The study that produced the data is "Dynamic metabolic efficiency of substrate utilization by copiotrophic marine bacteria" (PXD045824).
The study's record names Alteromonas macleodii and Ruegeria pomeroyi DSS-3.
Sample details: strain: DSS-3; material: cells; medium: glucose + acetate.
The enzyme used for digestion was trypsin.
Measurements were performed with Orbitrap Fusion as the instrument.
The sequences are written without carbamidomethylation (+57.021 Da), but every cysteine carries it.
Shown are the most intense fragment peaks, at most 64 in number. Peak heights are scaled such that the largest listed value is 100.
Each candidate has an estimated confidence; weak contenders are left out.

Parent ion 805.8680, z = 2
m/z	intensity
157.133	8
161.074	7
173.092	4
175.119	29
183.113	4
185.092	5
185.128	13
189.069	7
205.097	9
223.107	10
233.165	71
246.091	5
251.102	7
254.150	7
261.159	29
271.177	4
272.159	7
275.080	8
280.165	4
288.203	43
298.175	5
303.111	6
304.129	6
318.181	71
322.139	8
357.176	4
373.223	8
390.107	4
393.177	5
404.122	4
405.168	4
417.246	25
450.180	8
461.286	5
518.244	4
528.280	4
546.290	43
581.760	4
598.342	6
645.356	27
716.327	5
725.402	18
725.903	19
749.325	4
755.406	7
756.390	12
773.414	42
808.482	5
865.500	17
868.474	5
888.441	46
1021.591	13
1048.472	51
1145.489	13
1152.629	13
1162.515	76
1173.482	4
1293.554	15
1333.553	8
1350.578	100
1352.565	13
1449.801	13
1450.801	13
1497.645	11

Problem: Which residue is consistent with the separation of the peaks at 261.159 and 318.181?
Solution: Taking the difference yields 57.022, in agreement with glycine (G), residue mass 57.021.

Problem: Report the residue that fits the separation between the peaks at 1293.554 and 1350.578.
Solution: The two peaks differ by 57.024; this matches glycine (G), residue mass 57.021.

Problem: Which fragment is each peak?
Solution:
161.074 → int GM-CO
175.119 → y1
189.069 → int GM
205.097 → int FG
233.165 → a2
246.091 → int MN
261.159 → b2
271.177 → y2-NH3
275.080 → int NC
288.203 → y2
303.111 → int GMN
318.181 → b3
357.176 → int QVE
390.107 → int NCD
404.122 → int CDQ
417.246 → y3
450.180 → int FGMN
528.280 → y4-H2O
546.290 → y4
581.760 → y9++
645.356 → y5
749.325 → y12++
755.406 → y6-H2O
756.390 → y6-NH3
773.414 → y6
888.441 → y7
1048.472 → y8
1145.489 → y9-NH3
1162.515 → y9
1293.554 → y10
1333.553 → y11-NH3
1350.578 → y11
1497.645 → y12

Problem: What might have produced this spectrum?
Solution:
1. IFGMNCDQVEEIR, 99%
Likely interfering peptide: IASYATAGLDPSIMGVGPIHASRK/3 at m/z 804.76, with b2 185.128, b3 272.159, y5 598.342, y7 808.482, y8 865.500, y10 1021.591, y11 1152.629, y14 1449.801